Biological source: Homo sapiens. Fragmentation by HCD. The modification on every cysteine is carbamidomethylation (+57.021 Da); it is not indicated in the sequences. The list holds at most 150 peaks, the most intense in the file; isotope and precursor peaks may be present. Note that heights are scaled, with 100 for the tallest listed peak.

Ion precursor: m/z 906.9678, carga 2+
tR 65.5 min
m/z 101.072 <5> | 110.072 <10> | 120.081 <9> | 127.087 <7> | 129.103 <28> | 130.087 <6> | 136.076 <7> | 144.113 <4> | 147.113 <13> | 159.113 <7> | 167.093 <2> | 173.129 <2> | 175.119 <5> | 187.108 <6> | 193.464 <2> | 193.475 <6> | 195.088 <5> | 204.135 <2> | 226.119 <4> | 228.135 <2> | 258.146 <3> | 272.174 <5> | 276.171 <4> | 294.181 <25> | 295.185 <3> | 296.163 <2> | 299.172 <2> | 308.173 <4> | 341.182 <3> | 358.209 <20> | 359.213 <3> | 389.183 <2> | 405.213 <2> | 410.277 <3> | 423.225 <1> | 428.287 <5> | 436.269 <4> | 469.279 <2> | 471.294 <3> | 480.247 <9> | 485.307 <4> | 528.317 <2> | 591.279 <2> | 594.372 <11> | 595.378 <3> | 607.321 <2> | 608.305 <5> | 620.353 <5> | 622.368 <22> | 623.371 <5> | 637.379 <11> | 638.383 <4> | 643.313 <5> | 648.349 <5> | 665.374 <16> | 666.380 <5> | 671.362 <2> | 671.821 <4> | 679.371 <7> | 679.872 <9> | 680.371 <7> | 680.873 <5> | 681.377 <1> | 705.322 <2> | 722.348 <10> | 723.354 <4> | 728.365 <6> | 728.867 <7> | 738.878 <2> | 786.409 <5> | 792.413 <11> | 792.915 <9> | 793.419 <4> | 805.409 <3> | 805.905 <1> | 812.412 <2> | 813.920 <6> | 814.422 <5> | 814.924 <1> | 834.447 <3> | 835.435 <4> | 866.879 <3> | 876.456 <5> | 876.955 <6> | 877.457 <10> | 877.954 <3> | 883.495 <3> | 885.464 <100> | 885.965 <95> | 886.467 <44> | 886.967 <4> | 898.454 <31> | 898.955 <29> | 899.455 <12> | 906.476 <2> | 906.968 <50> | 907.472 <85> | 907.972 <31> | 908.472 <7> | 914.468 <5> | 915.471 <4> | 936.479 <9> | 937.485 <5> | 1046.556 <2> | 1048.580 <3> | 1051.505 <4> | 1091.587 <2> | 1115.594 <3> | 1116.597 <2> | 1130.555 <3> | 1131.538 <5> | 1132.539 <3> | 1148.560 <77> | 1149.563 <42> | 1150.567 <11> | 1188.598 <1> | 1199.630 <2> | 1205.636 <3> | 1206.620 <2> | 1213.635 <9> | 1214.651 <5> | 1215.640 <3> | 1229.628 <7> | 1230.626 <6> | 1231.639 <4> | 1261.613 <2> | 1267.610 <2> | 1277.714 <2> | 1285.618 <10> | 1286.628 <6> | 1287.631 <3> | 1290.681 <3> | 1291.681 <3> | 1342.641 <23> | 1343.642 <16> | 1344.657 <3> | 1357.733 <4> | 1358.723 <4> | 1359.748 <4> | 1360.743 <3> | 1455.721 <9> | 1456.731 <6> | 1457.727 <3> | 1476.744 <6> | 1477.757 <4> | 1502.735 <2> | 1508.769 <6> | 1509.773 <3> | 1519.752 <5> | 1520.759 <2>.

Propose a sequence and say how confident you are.
(carb)-SVKLGHPDTLNQGEFK
Confidence: 99%
Other possibilities: none close

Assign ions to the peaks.
101.072 -> imm. Q; 110.072 -> imm. H; 120.081 -> imm. F; 129.103 -> y1-H2O+; 130.087 -> y1-NH3+; 147.113 -> y1+; 167.093 -> internal GH-CO; 195.088 -> internal GH; 228.135 -> internal LN; 276.171 -> y2-H2O+; 294.181 -> y2+; 295.185 -> y2+ 13C; 308.173 -> internal LGH; 341.182 -> b3-NH3+; 358.209 -> b3+; 359.213 -> b3+ 13C; 405.213 -> y3-H2O+; 423.225 -> y3+; 436.269 -> internal KLGH; 471.294 -> b4+; 480.247 -> y4+; 528.317 -> b5+; 591.279 -> y5-NH3+; 608.305 -> y5+; 637.379 -> a6+; 638.383 -> a6+ 13C; 643.313 -> y11++; 648.349 -> b6-NH3+; 665.374 -> b6+; 666.380 -> b6+ 13C; 671.821 -> y12++; 705.322 -> y6-NH3+; 722.348 -> y6+; 723.354 -> y6+ 13C; 728.365 -> y13++; 728.867 -> y13++ 13C; 792.413 -> y14++; 792.915 -> y14++ 13C; 793.419 -> y14++ 13C2; 835.435 -> y7+; 877.457 -> b8+; 898.454 -> precursor-NH3++; 898.955 -> precursor-NH3++ 13C; 899.455 -> precursor-NH3++ 13C2; 906.968 -> precursor++; 907.472 -> precursor++ 13C; 907.972 -> precursor++ 13C2; 908.472 -> precursor++ 13C3; 936.479 -> y8+; 937.485 -> y8+ 13C; 1051.505 -> y9+; 1091.587 -> b10+; 1130.555 -> y10-H2O+; 1131.538 -> y10-NH3+; 1132.539 -> y10-NH3+ 13C; 1148.560 -> y10+; 1149.563 -> y10+ 13C; 1150.567 -> y10+ 13C2; 1188.598 -> b11-NH3+; 1205.636 -> b11+; 1267.610 -> y11-H2O+; 1285.618 -> y11+; 1286.628 -> y11+ 13C; 1287.631 -> y11+ 13C2; 1342.641 -> y12+; 1343.642 -> y12+ 13C; 1344.657 -> y12+ 13C2; 1455.721 -> y13+; 1456.731 -> y13+ 13C; 1457.727 -> y13+ 13C2; 1502.735 -> b14-NH3+; 1519.752 -> b14+; 1520.759 -> b14+ 13C

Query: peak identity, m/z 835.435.
That peak, m/z 835.435, is y7+: the last 7 residues (LNQGEFK), charge 1+.

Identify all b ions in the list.
b3, b4, b5, b6, b8, b10, b11 and b14.